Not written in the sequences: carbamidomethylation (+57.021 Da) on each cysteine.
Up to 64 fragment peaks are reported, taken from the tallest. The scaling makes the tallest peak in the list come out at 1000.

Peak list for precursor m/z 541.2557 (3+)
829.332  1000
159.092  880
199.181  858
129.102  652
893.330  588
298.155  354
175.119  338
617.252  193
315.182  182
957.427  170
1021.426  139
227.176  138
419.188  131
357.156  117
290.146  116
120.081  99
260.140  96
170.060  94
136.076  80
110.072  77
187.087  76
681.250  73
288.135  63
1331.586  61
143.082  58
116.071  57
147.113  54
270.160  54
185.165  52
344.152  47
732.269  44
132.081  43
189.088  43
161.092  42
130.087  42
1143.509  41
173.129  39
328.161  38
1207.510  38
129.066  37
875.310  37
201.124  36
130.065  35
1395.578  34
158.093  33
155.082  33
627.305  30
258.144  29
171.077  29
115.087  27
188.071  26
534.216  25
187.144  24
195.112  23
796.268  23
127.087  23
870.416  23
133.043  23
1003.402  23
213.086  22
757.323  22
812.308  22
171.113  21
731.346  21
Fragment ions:
y1 +R: 175.119
y2 +D: 290.146
y3 +E: 419.188
y4 +D: 534.216
y5 +M(+15.99): 681.250
y7 +PD: 893.330
y8 +K: 1021.426
y9 +W: 1207.510
y11 +ST: 1395.578
b2 +LI: 227.176
y1-NH3: 158.093
y5-CH4SO: 617.252
y7-CH4SO: 829.332
y8-CH4SO: 957.427
y9-CH4SO: 1143.509
y11-CH4SO: 1331.586
a2: 199.181
internal ST-CO: 161.092
internal ST-H2O: 171.077
internal IS-CO: 173.129
internal ST: 189.088
internal IS: 201.124
internal PD: 213.086
internal TW-CO: 260.140
internal TW: 288.135
internal WK: 315.182
Imm-W: 159.092
Peptide: LISTWKPDM(+15.99)DEDR
Certainty: secure
Chemical formula: C69H108N18O25S | Calculated mass: 1620.7454 Da | Error: -0.1 ppm | Explained intensity: 68% | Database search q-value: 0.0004 | Neutral mass: 1620.745 Da

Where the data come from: The study's record names Spodoptera frugiperda and Trichoplusia ni. Sample details: strain: Sf21; material: cells; extract: tryptic peptides, high pH reversed-phase prefractionated; method: MaxQuant Andromeda peak list, HCD FTMS. enzyme=trypsin. Fragment m/z values are singly charged equivalents where a charge could be assigned, and as recorded otherwise.